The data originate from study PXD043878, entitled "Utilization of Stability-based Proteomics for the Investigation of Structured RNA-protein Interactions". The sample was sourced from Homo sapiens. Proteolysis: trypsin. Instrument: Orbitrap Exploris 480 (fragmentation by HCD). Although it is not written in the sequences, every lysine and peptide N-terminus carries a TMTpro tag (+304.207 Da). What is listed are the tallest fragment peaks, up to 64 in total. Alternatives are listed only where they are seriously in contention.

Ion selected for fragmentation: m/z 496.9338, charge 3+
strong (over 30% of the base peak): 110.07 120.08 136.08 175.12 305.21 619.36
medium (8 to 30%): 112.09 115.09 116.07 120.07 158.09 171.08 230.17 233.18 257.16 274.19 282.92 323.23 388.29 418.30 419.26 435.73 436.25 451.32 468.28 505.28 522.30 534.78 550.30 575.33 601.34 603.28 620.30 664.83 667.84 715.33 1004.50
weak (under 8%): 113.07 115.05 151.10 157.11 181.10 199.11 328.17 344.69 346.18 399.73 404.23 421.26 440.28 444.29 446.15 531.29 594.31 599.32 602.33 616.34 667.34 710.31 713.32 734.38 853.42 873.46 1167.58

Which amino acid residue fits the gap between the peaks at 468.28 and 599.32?
The difference is 131.04, which corresponds to methionine (M), residue mass 131.04.

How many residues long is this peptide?
Number of residues: 9.

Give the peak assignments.
y1 +R at 175.12; y2 +V at 274.19; y3 +F at 421.26; y4 +T at 522.30; y5 +P at 619.36; y6 +D at 734.38; b1 +Y at 468.28; b2 +M at 599.32; b4²⁺ +RD at 435.73; b6²⁺ +PT at 534.78; y1-H2O at 157.11; y1-NH3 at 158.09; y2-NH3 at 257.16; y3-NH3 at 404.23; y4-NH3 at 505.28; y5-H2O at 601.34; y5-NH3 at 602.33; y7-NH3 at 873.46; y8-NH3 at 1004.50; b4-NH3 at 853.42; a1 at 440.28; PT-H2O internal at 181.10; PT internal at 199.11; PTF-H2O internal at 328.17; PTF internal at 346.18; imm(R-NH3) at 112.09; imm(F) at 120.08; imm(Y) at 136.08; intact tag at 305.21

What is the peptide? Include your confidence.
YMRDPTFVR
How sure: near certain, 99%
Not ruled out: -